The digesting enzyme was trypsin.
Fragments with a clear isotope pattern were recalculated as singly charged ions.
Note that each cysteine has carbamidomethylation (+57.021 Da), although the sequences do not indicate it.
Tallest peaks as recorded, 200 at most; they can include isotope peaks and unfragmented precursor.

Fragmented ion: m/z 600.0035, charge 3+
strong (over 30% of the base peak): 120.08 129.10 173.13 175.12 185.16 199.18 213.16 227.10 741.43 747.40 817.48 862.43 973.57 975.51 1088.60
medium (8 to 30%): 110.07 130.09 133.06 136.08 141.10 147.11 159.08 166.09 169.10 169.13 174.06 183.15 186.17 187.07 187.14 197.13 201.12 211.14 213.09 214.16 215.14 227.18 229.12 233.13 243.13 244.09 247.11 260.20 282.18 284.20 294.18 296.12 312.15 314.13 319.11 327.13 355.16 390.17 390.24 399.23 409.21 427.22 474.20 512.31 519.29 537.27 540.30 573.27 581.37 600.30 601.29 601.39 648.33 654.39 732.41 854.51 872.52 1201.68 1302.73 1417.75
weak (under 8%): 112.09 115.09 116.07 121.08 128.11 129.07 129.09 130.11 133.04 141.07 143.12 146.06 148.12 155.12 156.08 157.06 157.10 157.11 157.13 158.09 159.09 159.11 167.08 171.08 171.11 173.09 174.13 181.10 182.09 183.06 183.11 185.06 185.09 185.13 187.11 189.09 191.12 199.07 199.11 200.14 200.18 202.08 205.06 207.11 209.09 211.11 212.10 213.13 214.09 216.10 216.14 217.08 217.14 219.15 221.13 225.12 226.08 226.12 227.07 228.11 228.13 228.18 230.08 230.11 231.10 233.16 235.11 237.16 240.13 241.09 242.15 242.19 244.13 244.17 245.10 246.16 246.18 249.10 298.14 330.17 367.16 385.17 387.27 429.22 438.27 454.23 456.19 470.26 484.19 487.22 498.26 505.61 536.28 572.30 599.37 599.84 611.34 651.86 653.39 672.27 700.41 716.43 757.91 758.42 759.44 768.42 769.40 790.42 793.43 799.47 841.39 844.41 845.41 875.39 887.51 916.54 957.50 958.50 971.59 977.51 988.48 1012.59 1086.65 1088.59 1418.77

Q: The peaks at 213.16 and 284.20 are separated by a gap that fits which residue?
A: The distance between the peaks is 71.04, which fits the residue mass of alanine (A), 71.04.

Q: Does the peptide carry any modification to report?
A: No, none.

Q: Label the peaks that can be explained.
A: 175.12 y1 +R; 390.24 y3 +SK; 519.29 y4 +E; 648.33 y5 +E; 747.40 y6 +V; 862.43 y7 +D; 975.51 y8 +L; 1088.60 y9 +L; 1201.68 y10 +L; 1302.73 y11 +T; 651.86 y11^2; 1417.75 y12 +D; 757.91 y13^2 +P; 505.61 y13^3; 213.16 b2 +LV; 284.20 b3 +A; 157.11 y1-H2O; 158.09 y1-NH3; 844.41 y7-H2O; 845.41 y7-NH3; 957.50 y8-H2O; 185.16 a2; 296.12 internal PDT-H2O; 312.15 internal DTL-H2O; 314.13 internal PDT; 330.17 internal DTL; 385.17 internal APDT; 427.22 internal PDTL; 540.30 internal PDTLL; 653.39 internal PDTLLL; 112.09 imm(R-NH3); 186.17 a2 iso1; 214.16 b2 iso1; 758.42 y13^2 iso1; 958.50 y8-H2O iso1

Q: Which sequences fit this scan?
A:
#1 LVAPDTLLLDVEESKR (confident, 99%)